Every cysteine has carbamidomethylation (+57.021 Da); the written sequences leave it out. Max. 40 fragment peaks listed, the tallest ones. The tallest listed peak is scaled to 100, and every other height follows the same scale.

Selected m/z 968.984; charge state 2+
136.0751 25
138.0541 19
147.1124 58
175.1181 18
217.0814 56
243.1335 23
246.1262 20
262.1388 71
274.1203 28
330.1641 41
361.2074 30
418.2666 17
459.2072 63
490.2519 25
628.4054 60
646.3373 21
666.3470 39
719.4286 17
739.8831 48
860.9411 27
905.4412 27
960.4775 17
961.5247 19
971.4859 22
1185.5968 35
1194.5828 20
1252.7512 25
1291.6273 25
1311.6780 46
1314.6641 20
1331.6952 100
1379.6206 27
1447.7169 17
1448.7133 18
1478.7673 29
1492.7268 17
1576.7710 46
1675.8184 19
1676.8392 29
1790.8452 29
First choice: SELEFPGVRFEGVEVDK
ID confidence: 99%
Formula: C87H133N21O29
Residues whose order the peaks leave open: S1-E2, P6-E11, G12-V13
Fragment ions: 1331.6952 (y12) | 262.1388 (y2) | 459.2072 (b4) | 147.1124 (y1) | 217.0814 (b2) | 739.8831 (y13 2+) | 1576.7710 (b14) | 330.1641 (b3) | 666.3470 (y12 2+) | 361.2074 (y3) | 1478.7673 (y13) | 1790.8452 (b16) | 860.9411 (y15 2+) | 490.2519 (y4) | 1291.6273 (b11) | 243.1335 (int(EL)) | 646.3373 (y6) | 1314.6641 (y12-NH3) | 1675.8184 (b15) | 1448.7133 (b13 13C) | 1447.7169 (b13) | 960.4775 (parent-NH3 2+)

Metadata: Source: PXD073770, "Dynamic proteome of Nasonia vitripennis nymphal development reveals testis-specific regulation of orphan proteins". Source organism: Nasonia vitripennis. Protein cleavage by trypsin. Acquisition was done on Q Exactive HF.